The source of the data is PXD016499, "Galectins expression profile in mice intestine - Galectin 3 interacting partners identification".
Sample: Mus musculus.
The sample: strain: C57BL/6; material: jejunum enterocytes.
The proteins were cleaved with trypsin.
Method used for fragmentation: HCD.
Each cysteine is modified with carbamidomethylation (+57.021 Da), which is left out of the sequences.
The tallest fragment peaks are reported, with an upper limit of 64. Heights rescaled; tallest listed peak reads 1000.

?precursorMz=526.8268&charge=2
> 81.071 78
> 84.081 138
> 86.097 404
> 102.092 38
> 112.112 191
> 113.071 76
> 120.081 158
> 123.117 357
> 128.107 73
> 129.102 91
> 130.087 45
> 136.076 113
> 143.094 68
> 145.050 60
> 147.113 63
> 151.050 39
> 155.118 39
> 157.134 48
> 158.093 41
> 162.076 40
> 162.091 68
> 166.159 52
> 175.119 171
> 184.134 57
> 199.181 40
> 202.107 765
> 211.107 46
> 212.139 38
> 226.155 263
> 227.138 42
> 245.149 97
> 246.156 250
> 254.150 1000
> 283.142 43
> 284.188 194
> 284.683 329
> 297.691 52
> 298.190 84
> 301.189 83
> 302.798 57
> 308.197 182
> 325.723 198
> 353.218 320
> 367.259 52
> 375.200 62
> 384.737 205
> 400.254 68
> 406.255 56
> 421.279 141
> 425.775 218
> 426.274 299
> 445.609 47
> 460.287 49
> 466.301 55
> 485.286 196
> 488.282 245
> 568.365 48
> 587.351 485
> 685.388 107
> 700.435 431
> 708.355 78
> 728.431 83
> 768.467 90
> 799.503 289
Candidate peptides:
* [+26.0157]-INVLVLEAR, probability 85%
* something unlisted, probability 15%
Mods: an acetaldehyde adduct on the N-terminus | Monoisotopic mass: 1051.6390 Da | Mass error: +0.1 ppm | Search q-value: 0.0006 | Protein match: Amine oxidase [flavin-containing] A (Maoa, Q64133) | Residues: 37-45 | Order taken from the database: I1-N2
Peak assignments: 175.119 = y1 | 246.156 = y2 | 375.200 = y3 | 488.282 = y4 | 587.351 = y5 | 700.435 = y6 | 799.503 = y7 | 400.254 = y7²⁺ | 254.150 = b2 | 353.218 = b3 | 466.301 = b4 | 158.093 = y1-NH3 | 112.112 = a1 | 226.155 = a2 | 426.274 = int NVLV | 86.097 = imm(L/I)